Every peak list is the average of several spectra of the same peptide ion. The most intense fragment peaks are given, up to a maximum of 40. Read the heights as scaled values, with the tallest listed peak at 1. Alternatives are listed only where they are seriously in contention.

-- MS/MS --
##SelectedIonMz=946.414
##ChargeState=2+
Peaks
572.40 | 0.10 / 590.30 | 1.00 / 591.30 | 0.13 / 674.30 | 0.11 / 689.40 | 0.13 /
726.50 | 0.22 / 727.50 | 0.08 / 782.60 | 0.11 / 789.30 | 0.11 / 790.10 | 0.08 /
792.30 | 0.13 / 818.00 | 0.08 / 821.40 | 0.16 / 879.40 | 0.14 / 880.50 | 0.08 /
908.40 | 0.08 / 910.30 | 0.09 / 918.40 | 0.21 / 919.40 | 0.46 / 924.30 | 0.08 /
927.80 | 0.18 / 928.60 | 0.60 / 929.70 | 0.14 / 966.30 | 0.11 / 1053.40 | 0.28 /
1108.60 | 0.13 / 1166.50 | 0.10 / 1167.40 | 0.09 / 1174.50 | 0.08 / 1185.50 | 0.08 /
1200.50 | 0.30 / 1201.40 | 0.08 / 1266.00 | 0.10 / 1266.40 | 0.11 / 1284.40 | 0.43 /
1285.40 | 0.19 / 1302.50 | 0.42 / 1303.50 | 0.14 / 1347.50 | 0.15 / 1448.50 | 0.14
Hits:
1. ETAAATFFSSSCVPCADGK	firm, 99%
Mods: none
Molecular formula: C80H122N20O29S2
Theoretical neutral mass: 1890.8128 Da
Explained intensity: 58%
Bond coverage: 9 of 18
Stretches of unproven order: E1-A5, P14-K19
Fragment assignments: 590.30 y_6, 689.40 y_7, 792.30 y_8, 879.40 y_9, 966.30 y_10, 1053.40 y_11, 1200.50 y_12, 1347.50 y_13, 1448.50 y_14, 1302.50 b_13, 821.40 b_8-H2O, 908.40 b_9-H2O, 1185.50 b_12-H2O, 1284.40 b_13-H2O, 674.30 b_7-H2O or y_13²⁺, 591.30 y_6 13C, 880.50 y_9 13C, 1201.40 y_12 13C, 1285.40 b_13-H2O 13C, 1303.50 b_13 13C

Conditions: Species: Rattus norvegicus. Precursor fragmentation: CID. Fragment m/z values are accurate only to about 0.5.